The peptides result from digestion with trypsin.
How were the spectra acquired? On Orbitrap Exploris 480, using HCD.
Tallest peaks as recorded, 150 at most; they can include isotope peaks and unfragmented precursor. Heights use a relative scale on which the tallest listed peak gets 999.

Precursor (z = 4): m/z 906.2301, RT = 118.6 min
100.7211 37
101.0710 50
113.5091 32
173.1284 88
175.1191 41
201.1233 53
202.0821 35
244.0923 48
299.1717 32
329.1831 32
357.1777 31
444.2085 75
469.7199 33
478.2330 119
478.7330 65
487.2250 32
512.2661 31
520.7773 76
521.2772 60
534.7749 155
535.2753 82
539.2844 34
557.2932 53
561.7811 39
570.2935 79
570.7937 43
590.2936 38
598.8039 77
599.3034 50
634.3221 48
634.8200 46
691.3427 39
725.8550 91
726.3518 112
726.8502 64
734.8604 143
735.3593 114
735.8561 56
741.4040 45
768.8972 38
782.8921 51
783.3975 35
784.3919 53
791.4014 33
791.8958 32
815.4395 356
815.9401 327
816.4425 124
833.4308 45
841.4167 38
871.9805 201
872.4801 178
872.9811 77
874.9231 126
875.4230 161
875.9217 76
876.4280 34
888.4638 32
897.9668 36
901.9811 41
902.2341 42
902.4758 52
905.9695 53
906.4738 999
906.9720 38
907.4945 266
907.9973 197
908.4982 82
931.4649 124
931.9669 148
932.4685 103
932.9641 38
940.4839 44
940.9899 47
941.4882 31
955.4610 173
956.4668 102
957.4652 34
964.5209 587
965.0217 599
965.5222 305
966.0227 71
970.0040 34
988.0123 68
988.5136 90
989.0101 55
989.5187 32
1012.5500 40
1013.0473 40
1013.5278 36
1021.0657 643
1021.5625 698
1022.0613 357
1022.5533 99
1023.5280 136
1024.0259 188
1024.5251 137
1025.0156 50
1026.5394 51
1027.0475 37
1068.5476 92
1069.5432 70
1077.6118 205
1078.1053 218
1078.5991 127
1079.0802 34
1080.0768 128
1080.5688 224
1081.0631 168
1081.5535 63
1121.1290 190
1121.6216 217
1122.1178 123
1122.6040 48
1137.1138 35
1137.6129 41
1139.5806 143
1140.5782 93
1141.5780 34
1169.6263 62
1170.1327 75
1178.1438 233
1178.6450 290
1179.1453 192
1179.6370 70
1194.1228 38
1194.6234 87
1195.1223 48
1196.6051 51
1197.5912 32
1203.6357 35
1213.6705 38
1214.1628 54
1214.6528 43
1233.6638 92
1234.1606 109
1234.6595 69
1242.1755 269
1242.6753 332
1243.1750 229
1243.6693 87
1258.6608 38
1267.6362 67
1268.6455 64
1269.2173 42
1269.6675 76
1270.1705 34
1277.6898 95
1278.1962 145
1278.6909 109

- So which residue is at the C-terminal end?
  Residue: arginine (R).

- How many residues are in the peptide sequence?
  Peptide length = 33 residues.

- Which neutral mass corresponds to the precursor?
  3620.891 Da [(m/z − 1.00728) × 4].

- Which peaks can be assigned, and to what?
  101.0710 Imm-Q, 173.1284 int. SI-28, 175.1191 y1, 201.1233 int. SI, 202.0821 int. NS, 299.1717 int. NLA, 469.7199 b9-17^2, 478.2330 b9^2, 478.7330 b9^2+i, 487.2250 b4, 534.7749 b10^2, 535.2753 b10^2+i, 561.7811 b11-17^2, 570.2935 b11^2, 570.7937 b11^2+i, 590.2936 b12-17^2, 598.8039 b12^2, 599.3034 b12^2+i, 634.3221 b13^2, 634.8200 b13^2+i, 691.3427 b14^2, 725.8550 b15-18^2, 726.3518 b15-17^2, 726.8502 b15-17^2+i, 734.8604 b15^2, 735.3593 b15^2+i, 735.8561 b15^2+2i, 782.8921 b16-17^2, 783.3975 b16-17^2+i, 784.3919 b7, 791.4014 b16^2, 791.8958 b16^2+i, 815.4395 y13^2, 815.9401 y13^2+i, 816.4425 y13^2+2i, 841.4167 b8, 871.9805 y14^2, 872.4801 y14^2+i, 872.9811 y14^2+2i, 901.9811 precursor-17^4, 902.2341 precursor-17^4+i, 940.4839 b19^2, 940.9899 b19^2+i, 941.4882 b19^2+2i, 955.4610 b9, 956.4668 b9+i, 957.4652 b9+2i, 964.5209 y16^2, 965.0217 y16^2+i, 965.5222 y16^2+2i, 966.0227 y16^2+3i, 988.0123 b20-18^2, 988.5136 b20-17^2, 989.0101 b20-17^2+i, 989.5187 b20-17^2+2i, 1012.5500 y17-17^2, 1013.0473 y17-17^2+i, 1021.0657 y17^2, 1021.5625 y17^2+i, 1022.0613 y17^2+2i, 1068.5476 b10, 1069.5432 b10+i, 1077.6118 y18^2, 1078.1053 y18^2+i, 1078.5991 y18^2+2i, 1121.1290 y19^2, 1121.6216 y19^2+i, 1122.1178 y19^2+2i, 1139.5806 b11, 1140.5782 b11+i, 1141.5780 b11+2i, 1169.6263 y20-17^2, 1170.1327 y20-17^2+i, 1178.1438 y20^2, 1178.6450 y20^2+i, 1179.1453 y20^2+2i, 1179.6370 y20^2+3i, 1196.6051 b12, 1213.6705 y21^2, 1214.1628 y21^2+i, 1233.6638 y22-17^2, 1234.1606 y22-17^2+i, 1234.6595 y22-17^2+2i, 1242.1755 y22^2, 1242.6753 y22^2+i, 1243.1750 y22^2+2i, 1243.6693 y22^2+3i, 1267.6362 b13, 1268.6455 b13+i, 1277.6898 y23^2, 1278.1962 y23^2+i, 1278.6909 y23^2+2i

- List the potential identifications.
  TNDRPSIGNLAGANSLLNALPEEVIQQTFNLRR
Posterior probability: 99%
Alternatives: none close

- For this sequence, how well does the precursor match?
  Error -3.0 ppm vs. calculated m/z 906.2329.

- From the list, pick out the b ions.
  b4, b7, b8, b9, b10, b11, b12, b13, b14, b15, b16 and b19.

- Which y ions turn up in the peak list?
  y1, y13, y14, y16, y17, y18, y19, y20, y21, y22 and y23.